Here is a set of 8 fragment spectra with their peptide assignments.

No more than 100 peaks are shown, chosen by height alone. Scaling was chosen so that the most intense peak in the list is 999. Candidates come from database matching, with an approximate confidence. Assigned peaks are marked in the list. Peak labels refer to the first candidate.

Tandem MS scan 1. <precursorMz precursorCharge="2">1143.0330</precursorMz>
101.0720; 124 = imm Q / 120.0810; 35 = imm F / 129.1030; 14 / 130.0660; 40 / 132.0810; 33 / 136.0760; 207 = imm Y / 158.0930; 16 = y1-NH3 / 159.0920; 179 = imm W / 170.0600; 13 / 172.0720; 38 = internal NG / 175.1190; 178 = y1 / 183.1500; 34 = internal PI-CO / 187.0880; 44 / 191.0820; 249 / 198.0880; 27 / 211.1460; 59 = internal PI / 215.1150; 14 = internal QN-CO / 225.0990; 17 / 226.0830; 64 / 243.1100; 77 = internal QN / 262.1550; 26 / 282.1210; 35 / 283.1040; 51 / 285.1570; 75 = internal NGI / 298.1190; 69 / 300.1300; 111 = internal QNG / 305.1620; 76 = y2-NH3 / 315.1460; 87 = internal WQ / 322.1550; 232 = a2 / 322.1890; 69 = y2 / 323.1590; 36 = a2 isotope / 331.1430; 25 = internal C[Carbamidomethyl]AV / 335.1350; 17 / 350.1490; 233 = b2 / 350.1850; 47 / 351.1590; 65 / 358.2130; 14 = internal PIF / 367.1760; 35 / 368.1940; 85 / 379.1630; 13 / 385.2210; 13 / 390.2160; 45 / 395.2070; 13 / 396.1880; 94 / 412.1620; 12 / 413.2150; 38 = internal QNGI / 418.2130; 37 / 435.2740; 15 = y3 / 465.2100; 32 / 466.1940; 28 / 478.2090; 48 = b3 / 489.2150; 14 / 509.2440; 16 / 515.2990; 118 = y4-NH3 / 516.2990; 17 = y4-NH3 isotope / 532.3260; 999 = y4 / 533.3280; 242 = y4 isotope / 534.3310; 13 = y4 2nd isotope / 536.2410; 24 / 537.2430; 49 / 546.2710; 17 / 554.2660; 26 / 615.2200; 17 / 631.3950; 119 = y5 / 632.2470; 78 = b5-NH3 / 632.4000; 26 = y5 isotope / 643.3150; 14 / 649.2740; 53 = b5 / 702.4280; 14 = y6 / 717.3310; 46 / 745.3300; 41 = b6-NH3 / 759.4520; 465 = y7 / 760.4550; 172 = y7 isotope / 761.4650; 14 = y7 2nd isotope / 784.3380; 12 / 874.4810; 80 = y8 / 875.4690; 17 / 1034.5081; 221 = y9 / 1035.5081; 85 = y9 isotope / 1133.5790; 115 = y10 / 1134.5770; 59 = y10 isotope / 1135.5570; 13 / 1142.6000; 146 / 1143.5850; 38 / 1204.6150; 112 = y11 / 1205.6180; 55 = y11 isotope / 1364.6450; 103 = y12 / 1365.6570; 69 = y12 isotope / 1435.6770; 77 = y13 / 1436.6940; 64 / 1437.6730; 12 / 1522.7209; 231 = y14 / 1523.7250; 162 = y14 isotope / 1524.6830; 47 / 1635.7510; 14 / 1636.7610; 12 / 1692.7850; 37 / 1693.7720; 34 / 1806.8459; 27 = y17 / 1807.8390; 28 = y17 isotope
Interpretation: YWQNGISAC[Carbamidomethyl]AVC[Carbamidomethyl]DGAVPIFR picked at isotope +1
Conf.: almost certain
Chemical formula: C101H150N28O29S2 | Theoretical neutral mass: 2283.0565 Da | Source protein: Thioredoxin reductase (cys-9, P51978)

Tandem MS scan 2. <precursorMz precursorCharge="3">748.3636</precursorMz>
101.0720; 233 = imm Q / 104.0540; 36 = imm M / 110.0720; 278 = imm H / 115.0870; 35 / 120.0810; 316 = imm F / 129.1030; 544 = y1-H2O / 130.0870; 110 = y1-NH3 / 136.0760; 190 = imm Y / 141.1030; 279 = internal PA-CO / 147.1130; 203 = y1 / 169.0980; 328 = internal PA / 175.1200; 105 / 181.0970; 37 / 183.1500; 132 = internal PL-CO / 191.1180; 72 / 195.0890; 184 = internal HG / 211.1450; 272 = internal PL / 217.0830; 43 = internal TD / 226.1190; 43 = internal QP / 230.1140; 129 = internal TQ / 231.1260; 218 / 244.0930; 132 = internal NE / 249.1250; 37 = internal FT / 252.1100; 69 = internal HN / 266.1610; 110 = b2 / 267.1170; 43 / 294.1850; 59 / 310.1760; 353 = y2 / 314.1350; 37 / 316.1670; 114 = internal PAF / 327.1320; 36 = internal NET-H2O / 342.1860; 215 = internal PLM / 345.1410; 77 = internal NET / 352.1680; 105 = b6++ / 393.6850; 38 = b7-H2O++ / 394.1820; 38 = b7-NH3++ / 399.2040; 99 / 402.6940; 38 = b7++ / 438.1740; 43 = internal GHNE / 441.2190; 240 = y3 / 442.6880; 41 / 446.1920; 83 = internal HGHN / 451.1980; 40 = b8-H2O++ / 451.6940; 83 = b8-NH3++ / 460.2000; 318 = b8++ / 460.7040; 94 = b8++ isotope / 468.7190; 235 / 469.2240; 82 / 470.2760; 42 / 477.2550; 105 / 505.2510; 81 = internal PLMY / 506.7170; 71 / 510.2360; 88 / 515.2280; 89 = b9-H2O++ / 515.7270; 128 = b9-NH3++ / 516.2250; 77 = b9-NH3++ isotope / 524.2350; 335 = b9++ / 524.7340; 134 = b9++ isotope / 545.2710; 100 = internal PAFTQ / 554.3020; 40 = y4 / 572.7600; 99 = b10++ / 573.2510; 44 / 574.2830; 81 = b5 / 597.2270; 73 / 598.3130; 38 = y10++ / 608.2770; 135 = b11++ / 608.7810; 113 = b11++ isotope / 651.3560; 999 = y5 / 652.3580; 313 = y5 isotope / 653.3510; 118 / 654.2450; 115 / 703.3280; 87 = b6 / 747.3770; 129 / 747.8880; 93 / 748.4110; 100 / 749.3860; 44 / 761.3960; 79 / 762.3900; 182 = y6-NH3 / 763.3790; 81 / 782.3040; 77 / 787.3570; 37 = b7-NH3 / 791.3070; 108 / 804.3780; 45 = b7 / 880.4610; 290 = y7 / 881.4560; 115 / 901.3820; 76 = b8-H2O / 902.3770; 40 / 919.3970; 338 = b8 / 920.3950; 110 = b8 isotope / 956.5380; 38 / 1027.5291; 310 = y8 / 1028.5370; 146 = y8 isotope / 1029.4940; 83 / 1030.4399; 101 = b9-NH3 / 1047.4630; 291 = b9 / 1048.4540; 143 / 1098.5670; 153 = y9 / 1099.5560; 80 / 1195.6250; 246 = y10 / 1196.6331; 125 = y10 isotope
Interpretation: KHGHNETDQPAFTQPLMYK picked at isotope +1
Conf.: almost certain
Chemical formula: C99H148N28O30S | Theoretical neutral mass: 2241.0637 Da | Source protein: 2-oxoglutarate dehydrogenase, mitochondrial (tca-7, Q7SC30)

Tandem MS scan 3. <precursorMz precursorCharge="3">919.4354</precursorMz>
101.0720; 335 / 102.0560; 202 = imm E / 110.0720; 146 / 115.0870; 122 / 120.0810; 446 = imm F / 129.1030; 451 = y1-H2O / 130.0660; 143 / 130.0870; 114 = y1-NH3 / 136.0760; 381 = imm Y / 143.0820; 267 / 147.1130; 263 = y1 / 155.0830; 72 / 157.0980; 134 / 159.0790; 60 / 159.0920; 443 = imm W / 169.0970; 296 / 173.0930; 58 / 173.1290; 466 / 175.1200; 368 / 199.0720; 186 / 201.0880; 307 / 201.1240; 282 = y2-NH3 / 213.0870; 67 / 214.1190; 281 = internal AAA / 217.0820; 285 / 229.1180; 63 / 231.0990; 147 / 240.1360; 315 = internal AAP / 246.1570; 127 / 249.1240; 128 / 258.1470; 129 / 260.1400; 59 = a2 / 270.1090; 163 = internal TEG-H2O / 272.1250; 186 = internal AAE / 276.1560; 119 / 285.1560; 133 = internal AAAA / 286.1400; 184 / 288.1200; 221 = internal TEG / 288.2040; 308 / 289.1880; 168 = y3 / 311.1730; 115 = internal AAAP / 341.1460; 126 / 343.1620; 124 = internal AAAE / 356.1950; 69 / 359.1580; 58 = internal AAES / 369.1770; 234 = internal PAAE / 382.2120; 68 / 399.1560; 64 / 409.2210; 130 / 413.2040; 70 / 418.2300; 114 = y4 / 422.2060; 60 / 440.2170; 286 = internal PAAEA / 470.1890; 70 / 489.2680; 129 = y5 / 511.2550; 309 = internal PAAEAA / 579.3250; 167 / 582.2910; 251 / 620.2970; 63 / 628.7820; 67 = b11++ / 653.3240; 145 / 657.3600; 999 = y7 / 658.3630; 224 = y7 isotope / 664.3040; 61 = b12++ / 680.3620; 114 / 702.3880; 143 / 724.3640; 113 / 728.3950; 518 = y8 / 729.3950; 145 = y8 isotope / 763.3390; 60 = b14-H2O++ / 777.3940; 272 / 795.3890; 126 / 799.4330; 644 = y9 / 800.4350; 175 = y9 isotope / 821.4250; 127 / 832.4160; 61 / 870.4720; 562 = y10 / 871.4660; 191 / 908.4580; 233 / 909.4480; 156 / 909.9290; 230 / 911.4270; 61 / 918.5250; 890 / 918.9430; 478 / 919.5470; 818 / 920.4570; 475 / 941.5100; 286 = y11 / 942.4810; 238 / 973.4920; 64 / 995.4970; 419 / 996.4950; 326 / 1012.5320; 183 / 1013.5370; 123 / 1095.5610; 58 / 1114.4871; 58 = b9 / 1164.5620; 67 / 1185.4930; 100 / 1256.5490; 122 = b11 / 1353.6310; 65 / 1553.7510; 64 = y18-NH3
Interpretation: WTEGYKDFSAAAESEAAAAAAPAAEAAK picked at isotope +1
Conf.: highly likely
Chemical formula: C121H179N31O43 | Theoretical neutral mass: 2754.2773 Da | Source protein: H/ACA ribonucleoprotein complex subunit CBF5 (NCU01290, Q1K6T3)

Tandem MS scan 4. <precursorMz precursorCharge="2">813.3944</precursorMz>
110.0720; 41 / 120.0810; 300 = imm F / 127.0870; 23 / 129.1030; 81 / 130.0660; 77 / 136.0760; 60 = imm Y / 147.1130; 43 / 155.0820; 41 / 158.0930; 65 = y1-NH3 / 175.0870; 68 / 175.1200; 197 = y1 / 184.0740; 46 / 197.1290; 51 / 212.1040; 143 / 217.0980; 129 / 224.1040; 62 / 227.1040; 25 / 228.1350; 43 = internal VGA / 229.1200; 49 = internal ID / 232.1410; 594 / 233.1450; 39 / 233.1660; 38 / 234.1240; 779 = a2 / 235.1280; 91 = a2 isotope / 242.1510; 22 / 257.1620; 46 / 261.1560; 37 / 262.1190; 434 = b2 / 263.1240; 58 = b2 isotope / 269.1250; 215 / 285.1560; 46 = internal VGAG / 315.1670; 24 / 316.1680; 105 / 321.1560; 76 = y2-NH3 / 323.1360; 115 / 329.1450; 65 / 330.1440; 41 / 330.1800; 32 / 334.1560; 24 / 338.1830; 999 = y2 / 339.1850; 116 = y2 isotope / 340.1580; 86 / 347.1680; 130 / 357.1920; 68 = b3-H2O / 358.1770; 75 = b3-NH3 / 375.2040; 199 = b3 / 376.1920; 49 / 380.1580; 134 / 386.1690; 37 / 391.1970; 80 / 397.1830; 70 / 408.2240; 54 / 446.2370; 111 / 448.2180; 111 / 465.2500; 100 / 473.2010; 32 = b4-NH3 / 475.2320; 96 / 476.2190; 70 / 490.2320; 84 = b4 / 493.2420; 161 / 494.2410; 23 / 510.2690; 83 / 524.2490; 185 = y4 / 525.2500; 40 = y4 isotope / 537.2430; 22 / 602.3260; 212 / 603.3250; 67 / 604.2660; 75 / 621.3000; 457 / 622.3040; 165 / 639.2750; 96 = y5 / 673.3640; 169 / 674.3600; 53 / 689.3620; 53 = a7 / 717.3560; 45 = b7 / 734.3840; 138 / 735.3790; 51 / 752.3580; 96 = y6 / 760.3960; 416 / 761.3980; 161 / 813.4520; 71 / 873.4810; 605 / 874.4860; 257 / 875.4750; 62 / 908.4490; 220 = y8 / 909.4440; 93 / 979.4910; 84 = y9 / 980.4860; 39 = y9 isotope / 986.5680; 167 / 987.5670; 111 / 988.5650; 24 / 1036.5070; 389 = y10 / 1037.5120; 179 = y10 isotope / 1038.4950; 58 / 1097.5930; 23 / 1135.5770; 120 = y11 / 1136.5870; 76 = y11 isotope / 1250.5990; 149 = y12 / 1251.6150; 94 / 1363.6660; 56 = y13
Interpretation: NFIDVGAGVIDADYR picked at isotope +1
Conf.: highly likely
Chemical formula: C72H109N19O24 | Theoretical neutral mass: 1623.7893 Da | Source protein: Deoxyuridine 5'-triphosphate nucleotidohydrolase (dut-1, Q6MVL2)

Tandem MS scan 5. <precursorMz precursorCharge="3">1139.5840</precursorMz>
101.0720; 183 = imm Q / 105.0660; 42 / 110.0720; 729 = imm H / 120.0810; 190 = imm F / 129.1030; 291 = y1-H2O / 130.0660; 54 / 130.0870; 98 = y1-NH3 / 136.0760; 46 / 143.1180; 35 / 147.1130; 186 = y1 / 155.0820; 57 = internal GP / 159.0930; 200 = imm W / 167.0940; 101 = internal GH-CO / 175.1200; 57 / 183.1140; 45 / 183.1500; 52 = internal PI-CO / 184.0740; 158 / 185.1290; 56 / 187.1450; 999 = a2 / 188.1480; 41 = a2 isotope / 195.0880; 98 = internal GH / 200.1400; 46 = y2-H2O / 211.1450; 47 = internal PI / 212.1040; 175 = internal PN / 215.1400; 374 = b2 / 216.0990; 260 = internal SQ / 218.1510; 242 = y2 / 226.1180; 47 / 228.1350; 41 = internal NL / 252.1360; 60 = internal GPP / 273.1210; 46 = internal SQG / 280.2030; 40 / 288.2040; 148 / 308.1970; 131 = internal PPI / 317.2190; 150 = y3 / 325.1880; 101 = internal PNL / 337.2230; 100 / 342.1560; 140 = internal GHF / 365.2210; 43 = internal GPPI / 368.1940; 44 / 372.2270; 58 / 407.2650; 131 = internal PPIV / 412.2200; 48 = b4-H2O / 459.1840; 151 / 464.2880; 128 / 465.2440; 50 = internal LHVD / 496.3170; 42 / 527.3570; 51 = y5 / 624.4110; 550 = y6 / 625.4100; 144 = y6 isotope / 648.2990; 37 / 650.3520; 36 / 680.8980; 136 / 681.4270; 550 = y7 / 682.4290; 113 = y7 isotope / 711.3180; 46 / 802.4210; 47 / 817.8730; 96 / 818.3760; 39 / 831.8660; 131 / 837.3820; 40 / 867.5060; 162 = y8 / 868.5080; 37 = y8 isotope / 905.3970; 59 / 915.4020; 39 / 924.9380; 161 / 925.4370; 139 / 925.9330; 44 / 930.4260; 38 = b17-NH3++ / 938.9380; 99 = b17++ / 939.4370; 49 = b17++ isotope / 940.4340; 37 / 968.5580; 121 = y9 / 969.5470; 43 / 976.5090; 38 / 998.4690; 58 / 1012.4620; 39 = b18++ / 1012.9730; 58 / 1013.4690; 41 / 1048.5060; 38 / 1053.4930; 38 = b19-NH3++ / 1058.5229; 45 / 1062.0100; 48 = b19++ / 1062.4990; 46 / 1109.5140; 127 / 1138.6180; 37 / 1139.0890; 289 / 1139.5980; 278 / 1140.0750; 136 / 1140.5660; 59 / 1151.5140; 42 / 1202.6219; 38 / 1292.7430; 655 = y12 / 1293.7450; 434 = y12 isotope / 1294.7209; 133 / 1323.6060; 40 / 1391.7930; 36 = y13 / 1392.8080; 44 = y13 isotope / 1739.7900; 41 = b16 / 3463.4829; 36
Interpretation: TISQGADWLHVDIMDGHFVPNLTWGPPIVAK picked at isotope +2
Conf.: highly likely
Chemical formula: C158H236N40O43S | Theoretical neutral mass: 3413.7231 Da | Source protein: Ribulose-phosphate 3-epimerase (NCU00519, Q7SCL8)

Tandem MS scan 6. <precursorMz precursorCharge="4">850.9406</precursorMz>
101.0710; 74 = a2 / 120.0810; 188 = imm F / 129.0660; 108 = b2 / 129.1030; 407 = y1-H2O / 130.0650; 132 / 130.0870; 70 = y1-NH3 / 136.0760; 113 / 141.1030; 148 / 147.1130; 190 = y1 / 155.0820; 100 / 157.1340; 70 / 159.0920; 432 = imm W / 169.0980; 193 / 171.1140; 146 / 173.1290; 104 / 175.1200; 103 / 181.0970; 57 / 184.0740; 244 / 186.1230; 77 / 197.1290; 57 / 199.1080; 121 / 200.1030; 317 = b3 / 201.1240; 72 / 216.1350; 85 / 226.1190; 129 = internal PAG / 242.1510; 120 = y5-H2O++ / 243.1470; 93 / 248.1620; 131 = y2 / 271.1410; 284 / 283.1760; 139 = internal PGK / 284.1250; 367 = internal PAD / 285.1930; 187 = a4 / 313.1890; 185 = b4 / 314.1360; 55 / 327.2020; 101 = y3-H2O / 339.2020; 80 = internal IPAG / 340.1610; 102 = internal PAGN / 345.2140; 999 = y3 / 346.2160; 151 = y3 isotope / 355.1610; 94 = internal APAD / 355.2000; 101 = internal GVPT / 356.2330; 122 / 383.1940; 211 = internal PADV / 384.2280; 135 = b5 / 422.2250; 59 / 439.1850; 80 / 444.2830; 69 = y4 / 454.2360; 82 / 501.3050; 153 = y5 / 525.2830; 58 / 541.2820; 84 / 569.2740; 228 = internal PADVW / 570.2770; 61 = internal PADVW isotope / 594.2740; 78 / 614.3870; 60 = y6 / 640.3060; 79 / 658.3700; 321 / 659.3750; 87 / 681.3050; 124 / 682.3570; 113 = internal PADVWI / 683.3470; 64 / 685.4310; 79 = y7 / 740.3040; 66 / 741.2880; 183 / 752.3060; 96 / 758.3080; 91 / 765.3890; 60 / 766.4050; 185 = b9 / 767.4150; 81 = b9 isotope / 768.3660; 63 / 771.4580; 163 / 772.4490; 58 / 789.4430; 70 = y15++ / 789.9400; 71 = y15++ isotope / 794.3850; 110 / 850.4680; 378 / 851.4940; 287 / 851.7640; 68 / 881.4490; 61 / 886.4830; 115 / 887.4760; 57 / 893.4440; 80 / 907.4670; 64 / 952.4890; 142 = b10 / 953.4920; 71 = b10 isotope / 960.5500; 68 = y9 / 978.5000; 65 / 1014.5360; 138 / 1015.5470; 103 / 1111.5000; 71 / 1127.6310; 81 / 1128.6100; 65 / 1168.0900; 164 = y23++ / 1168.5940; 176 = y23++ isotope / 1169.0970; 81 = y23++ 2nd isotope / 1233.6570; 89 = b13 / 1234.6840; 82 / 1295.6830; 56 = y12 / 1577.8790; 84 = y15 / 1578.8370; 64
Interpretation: AGAIAPADVWIPAGNTGMEPGKTSFFQALGVPTK picked at isotope +1
Conf.: almost certain
Chemical formula: C155H239N39O45S | Theoretical neutral mass: 3398.7333 Da | Source protein: Large ribosomal subunit protein uL10 (p0, Q96TJ5)

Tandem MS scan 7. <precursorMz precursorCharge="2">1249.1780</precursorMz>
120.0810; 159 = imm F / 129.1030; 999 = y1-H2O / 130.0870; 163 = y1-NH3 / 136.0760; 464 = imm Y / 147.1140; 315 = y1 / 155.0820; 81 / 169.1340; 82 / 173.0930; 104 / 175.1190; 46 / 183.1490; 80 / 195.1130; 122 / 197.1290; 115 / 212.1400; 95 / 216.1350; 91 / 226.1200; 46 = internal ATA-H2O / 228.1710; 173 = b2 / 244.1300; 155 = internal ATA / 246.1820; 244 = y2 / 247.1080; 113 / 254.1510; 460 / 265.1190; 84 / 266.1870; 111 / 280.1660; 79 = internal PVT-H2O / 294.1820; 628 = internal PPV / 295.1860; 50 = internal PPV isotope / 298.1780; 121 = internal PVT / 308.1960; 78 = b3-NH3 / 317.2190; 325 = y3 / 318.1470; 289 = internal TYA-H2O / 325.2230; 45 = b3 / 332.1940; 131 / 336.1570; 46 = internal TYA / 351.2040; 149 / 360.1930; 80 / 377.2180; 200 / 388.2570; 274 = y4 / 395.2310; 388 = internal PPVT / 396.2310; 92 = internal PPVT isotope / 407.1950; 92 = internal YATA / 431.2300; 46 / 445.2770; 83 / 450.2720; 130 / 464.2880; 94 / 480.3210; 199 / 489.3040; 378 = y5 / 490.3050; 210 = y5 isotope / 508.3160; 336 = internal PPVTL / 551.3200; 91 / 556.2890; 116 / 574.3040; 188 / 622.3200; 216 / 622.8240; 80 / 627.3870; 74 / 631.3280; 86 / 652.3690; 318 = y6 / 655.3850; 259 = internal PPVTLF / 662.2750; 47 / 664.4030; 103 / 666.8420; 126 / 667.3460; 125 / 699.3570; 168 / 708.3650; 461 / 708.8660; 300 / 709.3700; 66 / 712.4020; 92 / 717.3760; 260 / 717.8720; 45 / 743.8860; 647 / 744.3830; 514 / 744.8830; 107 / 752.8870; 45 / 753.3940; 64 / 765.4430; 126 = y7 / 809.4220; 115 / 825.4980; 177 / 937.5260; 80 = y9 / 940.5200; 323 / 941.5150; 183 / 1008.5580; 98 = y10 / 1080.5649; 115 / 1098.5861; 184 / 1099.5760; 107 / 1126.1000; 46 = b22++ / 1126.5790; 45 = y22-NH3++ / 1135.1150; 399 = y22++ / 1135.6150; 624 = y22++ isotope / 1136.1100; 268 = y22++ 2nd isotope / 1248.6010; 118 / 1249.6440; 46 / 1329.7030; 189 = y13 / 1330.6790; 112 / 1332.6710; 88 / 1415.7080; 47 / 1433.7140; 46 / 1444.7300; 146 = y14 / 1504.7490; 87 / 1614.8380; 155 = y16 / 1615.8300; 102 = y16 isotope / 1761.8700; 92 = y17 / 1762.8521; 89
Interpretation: VKPPVTLFGLDGTYATALYTAAVK picked at isotope +1
Conf.: highly likely
Chemical formula: C118H186N26O33 | Theoretical neutral mass: 2495.3676 Da | Source protein: ATP synthase subunit 5, mitochondrial (atp-5, Q9P602)

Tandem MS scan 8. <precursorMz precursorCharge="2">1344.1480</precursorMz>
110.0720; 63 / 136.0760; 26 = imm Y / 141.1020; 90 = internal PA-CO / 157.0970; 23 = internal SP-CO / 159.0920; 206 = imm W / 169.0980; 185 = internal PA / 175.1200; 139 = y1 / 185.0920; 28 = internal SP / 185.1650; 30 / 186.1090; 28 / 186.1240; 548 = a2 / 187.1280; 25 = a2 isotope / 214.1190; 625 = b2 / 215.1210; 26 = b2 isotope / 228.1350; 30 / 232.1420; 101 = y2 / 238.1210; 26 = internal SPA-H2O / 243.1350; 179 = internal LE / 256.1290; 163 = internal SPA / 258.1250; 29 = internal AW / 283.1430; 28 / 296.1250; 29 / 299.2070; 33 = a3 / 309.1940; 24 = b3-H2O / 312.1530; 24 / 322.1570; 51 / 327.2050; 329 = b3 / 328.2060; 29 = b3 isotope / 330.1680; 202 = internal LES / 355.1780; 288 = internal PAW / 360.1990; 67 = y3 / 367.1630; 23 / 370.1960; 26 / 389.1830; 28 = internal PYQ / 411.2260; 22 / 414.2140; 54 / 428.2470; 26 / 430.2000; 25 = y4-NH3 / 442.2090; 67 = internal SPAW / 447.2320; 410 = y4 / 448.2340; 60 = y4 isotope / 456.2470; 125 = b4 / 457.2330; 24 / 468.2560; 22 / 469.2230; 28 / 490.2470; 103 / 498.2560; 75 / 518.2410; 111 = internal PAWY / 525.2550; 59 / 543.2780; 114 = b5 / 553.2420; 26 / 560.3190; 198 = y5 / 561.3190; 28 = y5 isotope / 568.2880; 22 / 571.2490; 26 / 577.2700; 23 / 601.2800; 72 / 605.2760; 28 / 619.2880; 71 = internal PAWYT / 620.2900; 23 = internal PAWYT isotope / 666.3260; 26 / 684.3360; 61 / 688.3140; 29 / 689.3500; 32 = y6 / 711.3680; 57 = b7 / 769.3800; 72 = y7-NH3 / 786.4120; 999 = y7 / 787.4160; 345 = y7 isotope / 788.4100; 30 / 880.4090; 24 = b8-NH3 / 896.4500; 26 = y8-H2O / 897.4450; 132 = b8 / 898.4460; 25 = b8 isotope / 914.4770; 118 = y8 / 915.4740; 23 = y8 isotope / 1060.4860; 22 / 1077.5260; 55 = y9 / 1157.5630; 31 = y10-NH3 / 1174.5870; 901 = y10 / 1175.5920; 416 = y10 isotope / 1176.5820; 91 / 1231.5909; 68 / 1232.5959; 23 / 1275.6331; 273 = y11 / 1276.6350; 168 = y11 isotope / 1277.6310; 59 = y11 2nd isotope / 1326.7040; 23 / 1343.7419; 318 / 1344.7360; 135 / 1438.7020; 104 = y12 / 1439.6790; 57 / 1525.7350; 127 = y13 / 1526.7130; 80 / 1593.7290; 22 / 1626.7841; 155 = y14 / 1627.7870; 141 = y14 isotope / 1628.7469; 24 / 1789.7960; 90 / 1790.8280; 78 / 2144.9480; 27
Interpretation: NVLESPAWYTSYTPYQPEISQGR picked at isotope +1
Conf.: almost certain
Chemical formula: C122H176N30O39 | Theoretical neutral mass: 2685.2711 Da | Source protein: Glycine cleavage system P protein (NCU02475, Q7SG89)

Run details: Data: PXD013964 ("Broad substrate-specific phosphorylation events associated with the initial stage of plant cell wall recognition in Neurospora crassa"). The sample was taken from Neurospora crassa. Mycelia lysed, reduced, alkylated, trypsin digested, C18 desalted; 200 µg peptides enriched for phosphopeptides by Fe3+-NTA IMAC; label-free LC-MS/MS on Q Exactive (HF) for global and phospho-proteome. Conditions of this sample: strain: FGSC 2489; genotype: wild type; medium: Vogel's salts, pre-grown on 2% sucrose; treatment: D-xylose; dose: 2 mM; time: 2 minute. Digestion was done with trypsin.